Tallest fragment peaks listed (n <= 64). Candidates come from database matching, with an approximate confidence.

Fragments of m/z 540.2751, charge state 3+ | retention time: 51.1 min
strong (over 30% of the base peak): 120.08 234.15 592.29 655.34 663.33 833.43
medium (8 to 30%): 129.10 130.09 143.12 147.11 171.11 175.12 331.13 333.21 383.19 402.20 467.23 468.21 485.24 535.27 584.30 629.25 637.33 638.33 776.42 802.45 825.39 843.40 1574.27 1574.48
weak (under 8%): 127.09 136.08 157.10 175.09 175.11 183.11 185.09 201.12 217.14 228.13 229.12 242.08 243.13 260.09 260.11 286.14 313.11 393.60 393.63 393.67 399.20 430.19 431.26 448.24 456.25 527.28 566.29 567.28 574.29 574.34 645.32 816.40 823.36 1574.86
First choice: QADIGVAMGIAGSDVSK
Match probability: 0.99
Next best: none
Modified residues: none
Precursor mass error: +0.2 ppm
Bond coverage: 12 of 16
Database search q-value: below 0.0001
Observed mass: 1617.803 Da
Peaks accounted for: {"y1-H2O": 129.10, "y1-NH3": 130.09, "internal IG-CO": 143.12, "y1": 147.11, "internal GV": 157.10, "internal IG": 171.11, "internal DI-CO": 201.12, "internal GVA": 228.13, "internal DI": 229.12, "y2": 234.15, "internal GSD-H2O": 242.08, "internal GSD": 260.09, "internal AMG": 260.11, "internal DIG": 286.14, "internal AGSD": 331.13, "y3": 333.21, "y4": 448.24, "b5-H2O": 467.23, "b5-NH3": 468.21, "b5": 485.24, "y5": 535.27, "b6-H2O": 566.29, "b6-NH3": 567.28, "y6-H2O": 574.29, "b6": 584.30, "y6": 592.29, "b7-H2O": 637.33, "y7-H2O": 645.32, "b7": 655.34, "y7": 663.33, "y8": 776.42, "y9-NH3": 816.40, "b9-H2O": 825.39, "y9": 833.43, "b9": 843.40}

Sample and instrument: This sample is of Schistosoma mansoni origin. The study maps the proteins of the esophagus and gut of adult Schistosoma mansoni to find vaccine candidates targeted by protective immunity. Dissected esophageal fragments and male heads were compared by shotgun proteomics with the posterior third of the male body, used as a reference proteome for relative quantification. The sample: material: esophageal fragment; time: adult, 45 days after mouse infection. For digestion, trypsin was used.